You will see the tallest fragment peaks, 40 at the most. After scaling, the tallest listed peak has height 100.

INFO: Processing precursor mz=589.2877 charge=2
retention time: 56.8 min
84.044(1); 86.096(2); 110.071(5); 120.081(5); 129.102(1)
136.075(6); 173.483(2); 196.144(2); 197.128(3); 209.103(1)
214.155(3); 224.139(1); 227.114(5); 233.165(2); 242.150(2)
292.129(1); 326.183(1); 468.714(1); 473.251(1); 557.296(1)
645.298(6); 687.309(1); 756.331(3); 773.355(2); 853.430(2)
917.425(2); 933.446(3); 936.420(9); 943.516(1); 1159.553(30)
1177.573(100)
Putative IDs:
* QLYQGDFVHA 99%
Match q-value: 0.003 | Precursor neutral mass: 1176.561 Da | Residues the ladder does not order: Q1-L2, G5-D6, H9-A10
Assigned peaks:
mz,ion
936.420,y8
645.298,y6
136.075,immonium Y
227.114,y2
120.081,immonium F
110.071,immonium H
214.155,a2
756.331,y7-NH3
933.446,b8-H2O
86.096,immonium L/I
242.150,b2
773.355,y7
687.309,b6-H2O
473.251,y4
209.103,y2-H2O
224.139,b2-H2O
84.044,immonium Q-NH3
326.183,y3
468.714,y8(2+)

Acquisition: This one is from Homo sapiens. Experimental condition: run type: fraction series; strain: SK-N-MC expressing HLA-A*02:01; material: cells; health: Ewing sarcoma; treatment: untreated; extract: HLA class I peptides (bb7.2 immunoprecipitation); fraction: 8. Sample preparation did not include digestion with a protease. Mass spectrometer: Orbitrap Fusion.